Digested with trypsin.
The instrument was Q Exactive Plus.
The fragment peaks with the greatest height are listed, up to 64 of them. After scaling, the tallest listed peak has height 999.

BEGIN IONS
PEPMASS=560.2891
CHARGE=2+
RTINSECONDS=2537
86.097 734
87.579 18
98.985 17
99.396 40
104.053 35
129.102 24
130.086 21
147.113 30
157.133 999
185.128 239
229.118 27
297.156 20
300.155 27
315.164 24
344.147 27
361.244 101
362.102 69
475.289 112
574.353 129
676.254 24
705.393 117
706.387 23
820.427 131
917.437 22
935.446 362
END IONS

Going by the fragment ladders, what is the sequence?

Neutral precursor mass: 1118.564 Da, from m/z 560.2891 at charge 2+.

We read the y series from the C-terminus, starting from water plus a proton (19.018):
y1 147.113: +128.095 = K
y3 361.244: +214.131 = a gap that could be L/I + T
y4 475.289: +114.045 = N
y5 574.353: +99.064 = V
y6 705.393: +131.040 = M
y7 820.427: +115.034 = D
y8 935.446: +115.019 = D
Last y ion to MH+: 184.12 = a gap that could be A + L/I

From the N-terminus, the b series, with one proton (1.007) as its origin:
b2 185.128: +184.121 = a gap that could be A + L/I
b3 300.155: +115.027 = D

So far the sequence reads [184.121 Da]DDMVN[214.131 Da]K, with masses in place of the unread parts.

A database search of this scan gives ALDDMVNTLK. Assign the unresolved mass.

Gap 184.121 -> AL (184.121)
Gap 214.131 -> TL (214.132)
The whole peptide comes to 1118.564 Da, against 1118.564 measured.

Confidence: secure, 99%
Peak labels: 86.097 L/I immonium, 104.053 M immonium, 129.102 y1-H2O, 130.086 y1-NH3, 147.113 y1, 157.133 a2, 185.128 b2, 229.118 internal-LD, 297.156 internal-VNT-H2O, 300.155 b3, 315.164 internal-VNT, 344.147 internal-LDD, 361.244 y3, 362.102 internal-DDM, 475.289 y4, 574.353 y5, 705.393 y6, 820.427 y7, 917.437 y8-H2O, 935.446 y8